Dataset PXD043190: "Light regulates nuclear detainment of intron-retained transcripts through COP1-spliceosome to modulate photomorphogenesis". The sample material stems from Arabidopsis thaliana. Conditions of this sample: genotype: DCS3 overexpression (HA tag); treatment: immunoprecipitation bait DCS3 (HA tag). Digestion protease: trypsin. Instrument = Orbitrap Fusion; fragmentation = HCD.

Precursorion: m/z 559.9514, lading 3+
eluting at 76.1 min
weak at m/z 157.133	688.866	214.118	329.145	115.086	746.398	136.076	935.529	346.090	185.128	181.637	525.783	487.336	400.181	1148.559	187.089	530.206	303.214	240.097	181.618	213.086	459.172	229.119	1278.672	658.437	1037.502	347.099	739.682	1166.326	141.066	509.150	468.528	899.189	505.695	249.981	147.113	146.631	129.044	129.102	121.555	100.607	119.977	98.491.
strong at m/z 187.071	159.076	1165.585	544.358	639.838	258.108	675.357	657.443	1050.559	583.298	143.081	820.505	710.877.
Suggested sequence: DAAAAIDDDYLGAIRK (0.99)
Precursor error: -2.7 ppm; Cleavages seen: 13 of 15; Measured neutral mass: 1676.832 Da; Stretches of unproven order: D1-A2, A13-I14
Identified fragments:
187.071	b2
159.076	a2
1165.585	y10
544.358	y5
639.838	y11++
258.108	b3
675.357	y12++
657.443	y6
1050.559	y9
583.298	y10++
143.081	internal AA
820.505	y7
710.877	y13++
157.133	internal AI-CO
214.118	internal AAA
329.145	b4
115.086	internal AA-CO
746.398	y14++
136.076	imm Y
935.529	y8
346.090	internal DDD
185.128	internal AI
525.783	y9++
487.336	y4
400.181	b5
1148.559	y10-NH3
303.214	y2
240.097	b3-H2O
459.172	internal IDDD
229.119	internal ID
1278.672	y11
509.150	internal DDDY
147.113	y1
129.102	y1-H2O